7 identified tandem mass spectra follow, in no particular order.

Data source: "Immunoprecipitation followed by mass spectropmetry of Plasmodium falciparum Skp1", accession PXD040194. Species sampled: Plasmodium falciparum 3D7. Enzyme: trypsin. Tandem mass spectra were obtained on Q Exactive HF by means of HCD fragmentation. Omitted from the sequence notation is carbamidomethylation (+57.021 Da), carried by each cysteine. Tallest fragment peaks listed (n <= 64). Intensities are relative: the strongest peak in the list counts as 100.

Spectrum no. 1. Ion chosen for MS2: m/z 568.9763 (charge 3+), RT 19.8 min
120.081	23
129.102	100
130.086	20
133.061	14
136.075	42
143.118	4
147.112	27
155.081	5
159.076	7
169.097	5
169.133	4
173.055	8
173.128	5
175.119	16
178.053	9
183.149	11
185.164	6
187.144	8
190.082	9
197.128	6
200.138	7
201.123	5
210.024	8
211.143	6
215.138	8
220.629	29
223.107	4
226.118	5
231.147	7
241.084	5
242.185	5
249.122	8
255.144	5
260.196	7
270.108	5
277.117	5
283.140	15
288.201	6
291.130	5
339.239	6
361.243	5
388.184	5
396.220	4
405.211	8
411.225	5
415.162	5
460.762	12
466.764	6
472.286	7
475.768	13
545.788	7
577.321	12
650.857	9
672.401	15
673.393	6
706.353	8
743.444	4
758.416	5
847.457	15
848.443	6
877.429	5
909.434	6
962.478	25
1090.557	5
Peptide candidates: {"KFEPLKN[Deamidated]GNVSETIK": "high", "KFEPLKNGN[Deamidated]VSETIK": "very low"}
The peaks do not settle the modification site.
Intensity explained: 41% | Taxon: Plasmodium falciparum | Residues the ladder does not order: K1-E3, P4-L5, G8-V10, S11-E12
Peak assignments (best match): imm. F 120.08; y1-H2O 129.10; y1-NH3 130.09; y1 147.11; y2-H2O 242.19; y2 260.20; int. PLK 339.24; y3 361.24; b3-NH3 388.18; b3 405.21; y10++ 545.79; y5 577.32; y12++ 650.86; b6 743.44; y8 847.46; y9 962.48

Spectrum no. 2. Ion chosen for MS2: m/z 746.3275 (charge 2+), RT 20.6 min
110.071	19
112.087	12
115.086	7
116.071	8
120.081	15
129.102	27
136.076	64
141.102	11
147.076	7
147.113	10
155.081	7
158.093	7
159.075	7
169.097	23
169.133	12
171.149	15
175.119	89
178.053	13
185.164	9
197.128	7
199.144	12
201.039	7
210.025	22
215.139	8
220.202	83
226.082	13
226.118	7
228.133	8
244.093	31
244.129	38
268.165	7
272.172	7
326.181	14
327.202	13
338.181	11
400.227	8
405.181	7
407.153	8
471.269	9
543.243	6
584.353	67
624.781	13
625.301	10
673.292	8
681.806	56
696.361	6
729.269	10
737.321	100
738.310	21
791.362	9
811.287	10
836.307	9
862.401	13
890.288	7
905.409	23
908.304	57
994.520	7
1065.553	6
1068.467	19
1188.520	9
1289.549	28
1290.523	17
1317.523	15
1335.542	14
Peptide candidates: {"ENYYNSDIAGPAR with a sodium ion in place of a proton (+21.982 Da) (unlocalised)": "high"}
Taxon: Plasmodium falciparum
Peak assignments: imm. R-NH3 112.09; imm. Y 136.08; int. PA-CO 141.10; int. GP 155.08; y1-NH3 158.09; int. PA 169.10; y1 175.12; b2-H2O 226.08; int. AGP 226.12; b2 244.09; y3-NH3 326.18; y4 400.23; b3 407.15; y5 471.27; y10++ 543.24; y6 584.35; y11++ 624.78; y12-NH3++ 673.29; y12++ 681.81; parent-H2O++ 737.32; y8-NH3 791.36; b7-H2O 890.29; y9-NH3 905.41; b7 908.30; y10-NH3 1068.47; a12 1289.55; b12 1317.52

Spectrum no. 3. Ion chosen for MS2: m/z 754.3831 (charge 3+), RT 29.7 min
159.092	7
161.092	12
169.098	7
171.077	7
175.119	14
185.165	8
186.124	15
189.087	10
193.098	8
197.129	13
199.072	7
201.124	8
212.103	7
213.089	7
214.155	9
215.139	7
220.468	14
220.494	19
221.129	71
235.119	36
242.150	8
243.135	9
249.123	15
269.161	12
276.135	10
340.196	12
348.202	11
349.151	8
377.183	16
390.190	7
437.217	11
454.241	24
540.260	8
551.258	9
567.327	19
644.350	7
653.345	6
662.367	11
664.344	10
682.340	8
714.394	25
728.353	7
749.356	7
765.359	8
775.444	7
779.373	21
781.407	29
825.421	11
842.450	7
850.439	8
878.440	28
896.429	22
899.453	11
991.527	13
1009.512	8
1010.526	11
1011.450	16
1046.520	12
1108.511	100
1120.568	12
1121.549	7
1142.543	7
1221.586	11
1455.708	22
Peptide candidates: {"TFQLEGKPHIPDDQLSFMR isolated at M+2": "very high"}
Intensity explained: 38% | Taxon: Plasmodium falciparum | Residues the ladder does not order: T1-F2, L4-K7, P8-H9, S16-M18
Peak assignments: y1 175.12; a2 221.13; b2 249.12; int. PHI 348.20; b3 377.18; y4 540.26; y5 653.35; y12++ 728.35; y6 781.41; y7 896.43; y8 1011.45; y9 1108.51; y10 1221.59; y12 1455.71

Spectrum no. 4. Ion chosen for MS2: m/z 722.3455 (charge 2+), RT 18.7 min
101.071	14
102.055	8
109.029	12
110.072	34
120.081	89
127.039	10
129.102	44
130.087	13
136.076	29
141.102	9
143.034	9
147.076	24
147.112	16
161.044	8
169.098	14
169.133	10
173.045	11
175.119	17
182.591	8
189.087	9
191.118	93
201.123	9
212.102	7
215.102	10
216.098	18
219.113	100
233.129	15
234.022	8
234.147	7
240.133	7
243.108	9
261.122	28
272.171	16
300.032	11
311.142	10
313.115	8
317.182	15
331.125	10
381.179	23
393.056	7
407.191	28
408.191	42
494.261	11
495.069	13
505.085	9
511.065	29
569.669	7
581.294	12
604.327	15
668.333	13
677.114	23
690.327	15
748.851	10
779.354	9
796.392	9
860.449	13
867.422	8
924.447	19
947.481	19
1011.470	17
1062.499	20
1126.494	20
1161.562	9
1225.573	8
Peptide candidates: {"AFVDSGAQSSIM[Oxidation]SK": "very high"}
Intensity explained: 54% | Taxon: Plasmodium falciparum | Peptide ends: one end was not made by the enzyme | Residues the ladder does not order: A1-F2
Peak assignments: imm. Q 101.07; imm. F 120.08; y1-H2O 129.10; y1-NH3 130.09; y1 147.11; a2 191.12; int. SGA 216.10; b2 219.11; y2 234.15; y3-CH4SO 317.18; int. DSGA 331.13; y3 381.18; y4 494.26; y5 581.29; y6-CH4SO 604.33; y6 668.33; y7-NH3 779.35; y7 796.39; y9-CH4SO 860.45; y8 867.42; y9 924.45; y10-CH4SO 947.48; y10 1011.47; y11-CH4SO 1062.50; y11 1126.49; y12 1225.57

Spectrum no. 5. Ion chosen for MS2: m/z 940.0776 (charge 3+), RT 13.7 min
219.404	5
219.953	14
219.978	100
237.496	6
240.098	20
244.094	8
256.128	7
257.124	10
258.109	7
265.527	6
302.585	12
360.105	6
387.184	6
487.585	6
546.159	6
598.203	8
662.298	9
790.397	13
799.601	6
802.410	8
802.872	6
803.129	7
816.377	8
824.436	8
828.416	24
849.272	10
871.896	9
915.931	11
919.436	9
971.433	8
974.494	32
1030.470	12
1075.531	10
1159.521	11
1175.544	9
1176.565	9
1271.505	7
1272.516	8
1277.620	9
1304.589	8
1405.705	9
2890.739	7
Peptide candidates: {"QQQDDEDQAQAQQEQQEKEEQEK isolated at M+1": "high"}
Intensity explained: 34% | Taxon: Plasmodium falciparum | Residues the ladder does not order: Q3-D4, D5-Q8, A9-Q10, A11-Q13, E19-K23
Peak assignments: b2-NH3 240.10; b2 257.12; int. DDE 360.11; y3-NH3 387.18; b5-NH3 598.20; y5 662.30; y6 790.40; y13++ 816.38; y14-NH3++ 871.90; y15++ 915.93; y7 919.44; y16-NH3++ 971.43; y8-NH3 1030.47; y19++ 1159.52; y9 1175.54; y21-NH3++ 1272.52; y10 1304.59

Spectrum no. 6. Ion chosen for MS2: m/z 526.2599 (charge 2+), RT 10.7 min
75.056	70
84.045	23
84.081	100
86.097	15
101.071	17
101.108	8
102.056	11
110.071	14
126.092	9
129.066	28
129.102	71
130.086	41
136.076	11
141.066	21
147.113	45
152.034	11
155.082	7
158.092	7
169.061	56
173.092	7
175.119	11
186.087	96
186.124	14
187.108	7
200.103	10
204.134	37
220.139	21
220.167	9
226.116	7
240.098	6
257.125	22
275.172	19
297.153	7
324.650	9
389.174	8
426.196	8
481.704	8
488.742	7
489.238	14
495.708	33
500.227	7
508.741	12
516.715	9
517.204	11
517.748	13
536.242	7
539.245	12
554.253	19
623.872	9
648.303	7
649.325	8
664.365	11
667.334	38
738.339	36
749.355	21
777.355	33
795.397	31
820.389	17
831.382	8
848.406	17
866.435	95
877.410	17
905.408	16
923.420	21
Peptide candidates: {"GQAQLQEAGK with a sodium ion in place of a proton (+21.982 Da); the site is not settled": "high"}
Taxon: Plasmodium falciparum
Peak assignments: imm. Q-NH3 84.05; imm. K-NH3 84.08; imm. L/I 86.10; imm. Q 101.07; imm. K 101.11; int. AG 129.07; y1-H2O 129.10; y1-NH3 130.09; y1 147.11; a2 158.09; b2-NH3 169.06; b2 186.09; y2-H2O 186.12; y2-NH3 187.11; int. QA 200.10; y2 204.13; b3-NH3 240.10; b3 257.13; y3 275.17; y4 426.20; y9-H2O++ 488.74; y9-NH3++ 489.24; parent-NH3++ 517.75; y5-H2O 536.24; y5 554.25; y6-H2O 649.33; y6 667.33; a7 749.36; b7 777.36; y7 795.40; y8 866.44; a9 877.41; b9 905.41

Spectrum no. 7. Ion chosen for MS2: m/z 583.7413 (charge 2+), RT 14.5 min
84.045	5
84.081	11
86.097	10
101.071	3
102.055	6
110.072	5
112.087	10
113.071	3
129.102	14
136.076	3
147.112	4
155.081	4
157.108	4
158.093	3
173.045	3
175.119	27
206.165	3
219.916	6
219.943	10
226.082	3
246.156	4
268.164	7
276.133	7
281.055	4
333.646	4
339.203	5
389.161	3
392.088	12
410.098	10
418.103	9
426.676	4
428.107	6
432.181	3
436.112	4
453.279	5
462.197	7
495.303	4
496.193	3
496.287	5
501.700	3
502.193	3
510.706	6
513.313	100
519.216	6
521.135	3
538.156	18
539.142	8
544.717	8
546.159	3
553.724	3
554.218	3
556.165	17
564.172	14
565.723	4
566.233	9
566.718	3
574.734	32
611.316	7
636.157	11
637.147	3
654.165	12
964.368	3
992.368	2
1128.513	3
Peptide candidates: {"ENAGEDPGLAR, carrying a calcium ion in place of two protons (+37.947 Da) at an undetermined site": "high"}
Taxon: Homo sapiens
Peak assignments: imm. E-H2O 84.05; imm. L/I 86.10; a1 102.06; imm. R-NH3 112.09; int. PG 155.08; y1-H2O 157.11; y1-NH3 158.09; y1 175.12; b2-H2O 226.08; y2 246.16; int. PGL 268.16; int. PGLA 339.20; y7-H2O++ 389.16; int. NAGE[Cation:Ca] 410.10; y8++ 426.68; y9++ 462.20; y5-NH3 496.29; y10-NH3++ 510.71; y5 513.31; y10++ 519.22; b5-H2O 521.14; b5 539.14; parent-H2O++ 574.73; y6-NH3 611.32; b6-H2O 636.16; b6-NH3 637.15; b6 654.17; a10 964.37; b10 992.37